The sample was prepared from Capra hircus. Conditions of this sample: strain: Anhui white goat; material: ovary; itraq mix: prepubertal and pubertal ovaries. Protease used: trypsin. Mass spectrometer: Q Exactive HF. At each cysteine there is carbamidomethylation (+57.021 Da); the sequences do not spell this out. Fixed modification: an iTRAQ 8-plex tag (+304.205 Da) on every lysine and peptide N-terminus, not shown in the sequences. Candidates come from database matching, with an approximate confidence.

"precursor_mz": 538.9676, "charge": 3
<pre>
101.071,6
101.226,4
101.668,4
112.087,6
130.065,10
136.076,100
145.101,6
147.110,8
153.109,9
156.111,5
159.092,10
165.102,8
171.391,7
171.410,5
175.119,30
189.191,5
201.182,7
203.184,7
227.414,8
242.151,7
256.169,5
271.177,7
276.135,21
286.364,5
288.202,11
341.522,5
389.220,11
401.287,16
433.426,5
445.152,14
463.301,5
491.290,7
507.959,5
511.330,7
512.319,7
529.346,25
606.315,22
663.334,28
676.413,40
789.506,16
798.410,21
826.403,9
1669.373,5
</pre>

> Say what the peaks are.
* 175.119 = y1
* 288.202 = y2
* 401.287 = y3
* 529.346 = y4
* 676.413 = y5
* 789.506 = y6
* 491.290 = b1
* 606.315 = b2
* 663.334 = b3
* 826.403 = b4
* 271.177 = y2-17
* 512.319 = y4-17
* 463.301 = a1
* 798.410 = a4
* 242.151 = internal-QL
* 276.135 = internal-FQ
* 389.220 = internal-LFQ
* 101.071 = imm Q
* 112.087 = imm R-17
* 136.076 = imm Y
* 159.092 = imm W

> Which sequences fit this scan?
WDGYLFQLLR
Match probability: 99%